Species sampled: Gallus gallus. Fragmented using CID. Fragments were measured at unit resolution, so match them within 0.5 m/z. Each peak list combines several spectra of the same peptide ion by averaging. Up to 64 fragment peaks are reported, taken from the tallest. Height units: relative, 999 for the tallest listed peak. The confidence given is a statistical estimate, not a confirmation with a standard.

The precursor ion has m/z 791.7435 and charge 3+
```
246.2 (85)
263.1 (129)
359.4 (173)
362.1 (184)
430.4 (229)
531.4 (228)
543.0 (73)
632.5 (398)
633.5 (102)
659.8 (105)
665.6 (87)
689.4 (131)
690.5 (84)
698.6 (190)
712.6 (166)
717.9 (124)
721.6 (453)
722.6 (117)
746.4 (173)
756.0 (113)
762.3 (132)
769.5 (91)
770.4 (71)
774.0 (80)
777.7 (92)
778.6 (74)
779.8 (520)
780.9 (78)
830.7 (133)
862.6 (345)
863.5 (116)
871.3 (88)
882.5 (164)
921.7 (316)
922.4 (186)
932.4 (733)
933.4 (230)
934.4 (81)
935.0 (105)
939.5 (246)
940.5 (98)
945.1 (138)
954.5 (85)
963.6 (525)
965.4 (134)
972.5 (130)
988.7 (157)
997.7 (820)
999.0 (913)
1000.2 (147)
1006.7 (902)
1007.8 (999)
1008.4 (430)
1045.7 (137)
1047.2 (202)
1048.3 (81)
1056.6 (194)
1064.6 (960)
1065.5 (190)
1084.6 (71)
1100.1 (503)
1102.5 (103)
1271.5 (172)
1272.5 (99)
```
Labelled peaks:
1007.8 → b(19) 2+
1064.6 → b(20) 2+
999.0 → b(19)-H2O 2+
1006.7 → y(19) 2+
997.7 → y(19)-H2O 2+
932.4 → b(9)
963.6 → b(18)-H2O 2+
1100.1 → b(21) 2+
721.6 → y(13) 2+
632.5 → y(6)
939.5 → y(9)
933.4 → b(9) iso1
430.4 → y(4)
531.4 → y(5)
1047.2 → y(20)-H2O 2+
922.4 → y(9)-NH3 or b(17) 2+
362.1 → b(3)
746.4 → b(14) 2+
359.4 → y(3)
712.6 → y(13)-H2O 2+
882.5 → y(8)
762.3 → b(7)
972.5 → b(18) 2+
263.1 → b(2)
717.9 → b(13) 2+
1102.5 → y(10)
633.5 → y(6) iso1
940.5 → y(9) iso1
246.2 → y(2)
543.0 → y(10)-H2O 2+
1084.6 → y(10)-H2O
Best candidate: YVVPSCLGLPLEYGSYTTALAR 99%
Chemical formula: C109H169N25O32S
Calculated mass: 2372.2086 Da
Bond coverage: 13 of 21
Protein match: Vitellogenin-2 (VTG2, P02845)